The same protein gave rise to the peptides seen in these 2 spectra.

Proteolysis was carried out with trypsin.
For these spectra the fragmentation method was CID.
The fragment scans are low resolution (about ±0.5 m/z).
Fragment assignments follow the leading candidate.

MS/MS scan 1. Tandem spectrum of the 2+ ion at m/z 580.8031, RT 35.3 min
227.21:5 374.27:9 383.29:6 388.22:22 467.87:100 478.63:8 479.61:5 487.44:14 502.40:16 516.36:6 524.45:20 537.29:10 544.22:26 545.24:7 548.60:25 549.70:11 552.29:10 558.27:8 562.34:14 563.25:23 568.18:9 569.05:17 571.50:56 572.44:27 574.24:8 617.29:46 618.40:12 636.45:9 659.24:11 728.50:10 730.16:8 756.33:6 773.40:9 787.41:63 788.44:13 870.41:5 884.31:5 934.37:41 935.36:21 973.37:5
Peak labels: 388.22 is y(4) | 502.40 is y(5) | 617.29 is y(6) | 730.16 is y(7) | 787.41 is y(8) | 934.37 is y(9) | 467.87 is y(9) 2+ | 524.45 is y(10) 2+ | 227.21 is b(2) | 374.27 is b(3) | 544.22 is b(5) | 659.24 is b(6) | 773.40 is b(7) | 870.41 is b(8) | 756.33 is b(7)-NH3 | 516.36 is a(5) | 571.50 is parent-H2O 2+ | 545.24 is b(5) 13C | 618.40 is y(6) 13C | 788.44 is y(8) 13C | 935.36 is y(9) 13C
Candidates, best first: {"ILM[Oxidation]GIDNPSGK": "99%"}

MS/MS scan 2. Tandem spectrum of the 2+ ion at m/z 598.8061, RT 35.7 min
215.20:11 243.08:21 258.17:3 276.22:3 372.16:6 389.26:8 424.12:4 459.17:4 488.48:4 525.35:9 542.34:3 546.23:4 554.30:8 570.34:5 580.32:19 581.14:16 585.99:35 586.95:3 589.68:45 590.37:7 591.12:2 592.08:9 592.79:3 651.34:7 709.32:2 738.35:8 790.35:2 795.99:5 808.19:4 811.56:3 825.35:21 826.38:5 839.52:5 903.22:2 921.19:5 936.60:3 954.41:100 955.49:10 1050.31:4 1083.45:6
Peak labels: 276.22 is y(2) | 389.26 is y(3) | 651.34 is y(5) | 738.35 is y(6) | 825.35 is y(7) | 954.41 is y(8) | 1083.45 is y(9) | 542.34 is y(9) 2+ | 243.08 is b(2) | 459.17 is b(4) | 546.23 is b(5) | 709.32 is b(6) | 808.19 is b(7) | 1050.31 is b(9) | 258.17 is y(2)-H2O | 790.35 is b(7)-H2O | 215.20 is a(2) | 589.68 is parent-H2O 2+ | 826.38 is y(7) 13C | 955.49 is y(8) 13C
Candidates, best first: {"IEESSYVIEK": "99%"}

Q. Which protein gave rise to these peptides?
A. Beta-glucosidase (SAMN02745229_02965, A0A1M6AHR0, Butyrivibrio fibrisolvens).

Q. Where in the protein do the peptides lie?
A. ILMGIDNPSGK (247-257), IEESSYVIEK (403-412).

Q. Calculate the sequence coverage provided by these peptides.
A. Residue count: 21 covered of 804 total (3%).